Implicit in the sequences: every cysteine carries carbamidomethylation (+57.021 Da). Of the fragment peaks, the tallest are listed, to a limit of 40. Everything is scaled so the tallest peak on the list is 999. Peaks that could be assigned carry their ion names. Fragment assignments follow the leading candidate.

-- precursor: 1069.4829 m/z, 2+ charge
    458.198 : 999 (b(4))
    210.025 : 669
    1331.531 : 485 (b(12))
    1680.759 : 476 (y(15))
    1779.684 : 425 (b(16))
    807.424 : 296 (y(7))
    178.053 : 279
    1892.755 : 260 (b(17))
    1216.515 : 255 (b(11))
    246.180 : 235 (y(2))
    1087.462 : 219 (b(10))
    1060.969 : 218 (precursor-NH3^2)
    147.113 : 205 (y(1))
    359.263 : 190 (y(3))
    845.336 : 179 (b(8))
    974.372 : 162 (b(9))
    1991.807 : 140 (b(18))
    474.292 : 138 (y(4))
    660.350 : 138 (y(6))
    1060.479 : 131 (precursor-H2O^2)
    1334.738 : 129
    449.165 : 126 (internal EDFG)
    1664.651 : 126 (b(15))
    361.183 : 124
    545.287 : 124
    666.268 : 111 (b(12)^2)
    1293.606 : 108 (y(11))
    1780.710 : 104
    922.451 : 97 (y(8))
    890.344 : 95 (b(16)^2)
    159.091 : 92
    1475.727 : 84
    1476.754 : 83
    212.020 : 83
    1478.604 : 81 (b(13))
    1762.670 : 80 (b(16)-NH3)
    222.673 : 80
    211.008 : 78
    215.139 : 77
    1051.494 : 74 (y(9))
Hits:
1. REGN(deam)ANSDEIEDFGEDIVK - 98%
Chemical formula: C88H136N24O38; Calculated monoisotopic mass: 2136.9447 Da; Precursor error: +3.0 ppm; Matched intensity: 75%; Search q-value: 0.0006

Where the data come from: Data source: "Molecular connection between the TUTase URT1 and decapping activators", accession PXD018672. Sample source (organism): Arabidopsis thaliana. Anti-myc or anti-GFP magnetic bead IP from flower extracts, formaldehyde crosslinking in some; trypsin digestion; nanoLC-MS/MS on Q Exactive+ or TripleTOF 5600; spectral count quantification. Protease for the digest: trypsin.